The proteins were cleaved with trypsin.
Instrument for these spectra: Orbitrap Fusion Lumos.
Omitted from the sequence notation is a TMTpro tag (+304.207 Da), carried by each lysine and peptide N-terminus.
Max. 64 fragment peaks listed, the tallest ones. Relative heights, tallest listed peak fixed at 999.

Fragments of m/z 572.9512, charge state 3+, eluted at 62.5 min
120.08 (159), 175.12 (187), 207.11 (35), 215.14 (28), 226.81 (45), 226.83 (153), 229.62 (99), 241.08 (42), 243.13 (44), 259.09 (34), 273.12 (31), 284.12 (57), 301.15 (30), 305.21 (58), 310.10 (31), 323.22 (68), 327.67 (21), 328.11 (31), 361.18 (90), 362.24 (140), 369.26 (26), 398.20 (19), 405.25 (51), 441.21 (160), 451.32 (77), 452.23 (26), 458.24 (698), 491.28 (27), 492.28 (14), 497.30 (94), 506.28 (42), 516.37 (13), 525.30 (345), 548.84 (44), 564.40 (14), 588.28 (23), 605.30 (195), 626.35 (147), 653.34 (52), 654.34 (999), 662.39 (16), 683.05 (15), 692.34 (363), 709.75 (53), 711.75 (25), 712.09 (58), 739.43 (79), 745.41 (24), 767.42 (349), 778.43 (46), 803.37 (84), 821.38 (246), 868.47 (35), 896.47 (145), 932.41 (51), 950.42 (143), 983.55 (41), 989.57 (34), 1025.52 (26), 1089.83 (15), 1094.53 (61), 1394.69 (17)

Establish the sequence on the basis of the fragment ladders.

Precursor neutral mass is 1715.832 Da (m/z 572.9512, charge state 3+).

y ions read from the C-terminal end; the starting point is water plus a proton (19.018):
y1 175.12: +156.10 = R
y ion 361.18: +186.06 = a gap, perhaps W, or A + D, or E + G
y ion 458.24: +97.06 = P
y ion 605.30: +147.06 = F
y ion 692.34: +87.04 = S
y ion 821.38: +129.04 = E
y ion 950.42: +129.04 = E
Between the last y ion and the whole peptide (MH+): 766.42 = a gap (residues unknown)

b ladder (N-terminus first), start = proton (1.007):
b1 362.24: +361.23 = G with the terminal +304.21
b2 525.30: +163.06 = Y
b3 654.34: +129.04 = E
b4 767.42: +113.08 = L/I
b5 896.47: +129.05 = E
b6 1025.52: +129.05 = E

The steps fix GYELEESFP[186.06 Da]R, where a mass stands for residues that they leave open. Leu and Ile weigh the same, so both are written L.

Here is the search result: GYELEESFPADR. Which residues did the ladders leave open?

The gap of 186.06 is AD, calculated 186.064.
Whole peptide: calculated 1715.833 Da, measured 1715.832.

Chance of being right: 99%
Peaks accounted for:
mz,ion
175.12,y1
361.18,y3
458.24,y4
229.62,y4^2
605.30,y5
692.34,y6
821.38,y7
950.42,y8
362.24,b1
525.30,b2
654.34,b3
767.42,b4
896.47,b5
1025.52,b6
273.12,y2-NH3
441.21,y4-NH3
588.28,y5-NH3
803.37,y7-H2O
932.41,y8-H2O
1094.53,b7-H2O
497.30,a2
626.35,a3
739.43,a4
868.47,a5
215.14,internal EL-CO
241.08,internal EE-H2O
243.13,internal EL
259.09,internal EE
284.12,internal PAD
120.08,imm. F
305.21,cleaved tag